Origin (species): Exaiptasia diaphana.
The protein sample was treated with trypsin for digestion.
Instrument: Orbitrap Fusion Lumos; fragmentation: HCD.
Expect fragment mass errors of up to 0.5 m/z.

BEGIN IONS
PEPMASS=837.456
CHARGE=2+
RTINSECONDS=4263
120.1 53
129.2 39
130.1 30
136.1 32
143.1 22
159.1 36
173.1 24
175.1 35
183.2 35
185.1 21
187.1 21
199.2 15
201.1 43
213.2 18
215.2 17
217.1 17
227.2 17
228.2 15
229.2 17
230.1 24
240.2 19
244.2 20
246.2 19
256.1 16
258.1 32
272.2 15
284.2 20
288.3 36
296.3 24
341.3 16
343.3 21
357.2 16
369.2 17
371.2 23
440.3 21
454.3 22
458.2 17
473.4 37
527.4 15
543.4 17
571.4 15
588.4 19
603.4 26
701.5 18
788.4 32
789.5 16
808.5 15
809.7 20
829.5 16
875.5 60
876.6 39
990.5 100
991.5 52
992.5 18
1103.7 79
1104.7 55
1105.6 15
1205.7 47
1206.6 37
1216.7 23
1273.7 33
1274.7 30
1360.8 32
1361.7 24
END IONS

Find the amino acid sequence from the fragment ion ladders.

The neutral mass of the precursor (m/z 837.456, 2+) is 1672.897 Da.

y series, C-terminal end first, starting from the mass of water plus a proton (19.018):
y1 175.1: +156.1 = R
y2 246.2: +71.1 = A
y4 473.4: +227.2 = a gap (could be A + R, or K/Q + V, or L/I + N, in either order)
y5 588.4: +115.0 = D
y6 701.5: +113.1 = L/I
y7 788.4: +86.9 = S
y8 875.5: +87.1 = S
y9 990.5: +115.0 = D
y10 1103.7: +113.2 = L/I
y11 1216.7: +113.0 = L/I
y12 1273.7: +57.0 = G
y13 1360.8: +87.1 = S
Step from the last y ion to MH+: 313.1 = a stretch that the mass alone does not identify

The b ladder begins at 1.007 (a proton) and is read from the N-terminus:
b2 201.1: +200.1 = a gap (could be A + E, or L/I + S, or T + V, in either order)
b ion 458.2: +257.1 = a gap (could be A + W, or C(+57.02) + P, or E + K/Q, or R + T, in either order)
b ion 571.4: +113.2 = L/I

Between the cleavages of b 201.1 and y 1360.8, by the precursor mass: 113.0 = L/I

The steps fix [200.1 Da]LSGLLDSSLD[227.2 Da]AR, where a mass stands for residues that they leave open. I and L are not distinguished.

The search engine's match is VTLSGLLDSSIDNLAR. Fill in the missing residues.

VT accounts for the 200.1 gap (calc. 200.116).
NL accounts for the 227.2 gap (calc. 227.127).
Its calculated mass is 1672.900 Da, and the precursor gives 1672.897.

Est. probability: 0.99
Fragment ions: [(173.1, "a2"), (175.1, "y1"), (183.2, "b2-H2O"), (201.1, "b2"), (229.2, "y2-NH3"), (246.2, "y2"), (296.3, "b3-H2O"), (341.3, "y3-H2O"), (440.3, "b5-H2O"), (458.2, "b5"), (473.4, "y4"), (543.4, "a6"), (571.4, "b6"), (588.4, "y5"), (701.5, "y6"), (788.4, "y7"), (789.5, "y7 13C"), (875.5, "y8"), (876.6, "y8 13C"), (990.5, "y9"), (991.5, "y9 13C"), (1103.7, "y10"), (1104.7, "y10 13C"), (1216.7, "y11"), (1273.7, "y12"), (1274.7, "y12 13C"), (1360.8, "y13"), (1361.7, "y13 13C")]